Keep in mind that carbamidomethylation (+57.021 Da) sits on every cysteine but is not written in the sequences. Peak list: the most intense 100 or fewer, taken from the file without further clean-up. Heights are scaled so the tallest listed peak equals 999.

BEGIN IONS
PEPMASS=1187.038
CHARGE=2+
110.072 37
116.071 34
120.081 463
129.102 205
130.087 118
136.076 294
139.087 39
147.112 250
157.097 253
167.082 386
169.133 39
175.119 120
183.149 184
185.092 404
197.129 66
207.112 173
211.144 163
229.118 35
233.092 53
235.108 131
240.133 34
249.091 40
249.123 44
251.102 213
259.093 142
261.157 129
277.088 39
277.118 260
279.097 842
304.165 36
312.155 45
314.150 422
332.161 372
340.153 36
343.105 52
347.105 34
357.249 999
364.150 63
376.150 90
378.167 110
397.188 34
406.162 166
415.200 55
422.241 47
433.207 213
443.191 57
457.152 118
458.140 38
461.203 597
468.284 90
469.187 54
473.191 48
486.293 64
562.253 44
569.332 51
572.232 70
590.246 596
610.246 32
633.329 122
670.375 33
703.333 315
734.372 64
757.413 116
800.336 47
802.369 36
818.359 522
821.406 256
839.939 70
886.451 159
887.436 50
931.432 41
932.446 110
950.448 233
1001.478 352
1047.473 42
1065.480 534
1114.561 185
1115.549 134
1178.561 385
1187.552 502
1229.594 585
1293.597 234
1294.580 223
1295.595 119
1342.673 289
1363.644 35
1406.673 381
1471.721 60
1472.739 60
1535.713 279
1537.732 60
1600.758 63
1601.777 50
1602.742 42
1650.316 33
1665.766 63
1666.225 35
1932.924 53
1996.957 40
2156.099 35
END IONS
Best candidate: YDVPSFEELDIDESTM[Oxidation]EPLK
Conf.: secure, 99%
Elemental formula: C104H157N21O40S; Intensity explained: 64%; Cleavages seen: 15 of 19; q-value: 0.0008; Organism: Spodoptera frugiperda
Interpreted peaks: 357.25 y3 | 279.10 b2 | 461.20 internal PSFE | 590.25 internal PSFEE | 1229.59 y11-CH4SO | 1065.48 y9 | 120.08 immonium F | 314.15 internal PSF-H2O | 1178.56 y10 | 1406.67 y12 | 332.16 internal PSF | 1001.48 y9-CH4SO | 703.33 internal PSFEEL | 136.08 immonium Y | 1342.67 y12-CH4SO | 1535.71 y13 | 821.41 y7 | 147.11 y1 | 1293.60 y11 | 950.45 y8 | 251.10 a2 | 129.10 y1-H2O | 1114.56 y10-CH4SO | 406.16 internal FEE | 886.45 y8-CH4SO | 633.33 y5 | 130.09 y1-NH3 | 757.41 y7-CH4SO | 932.45 y8-H2O | 378.17 b3 | 468.28 y4-H2O | 734.37 y6 | 486.29 y4 | 364.15 internal SFE | 1600.76 y14-CH4SO | 1471.72 y13-CH4SO | 569.33 y5-CH4SO | 473.19 internal DIDE | 312.16 internal DVP | 562.25 b5 | 1047.47 y9-H2O | 670.38 y6-CH4SO

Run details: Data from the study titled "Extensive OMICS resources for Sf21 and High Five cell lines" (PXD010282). Species listed for the study: Spodoptera frugiperda and Trichoplusia ni. Recorded for this sample: strain: Sf21; material: cells; extract: tryptic peptides, high pH reversed-phase prefractionated; method: MaxQuant Andromeda peak list, HCD FTMS. enzyme=trypsin. The software merged each recognised isotope cluster into one peak at charge 1.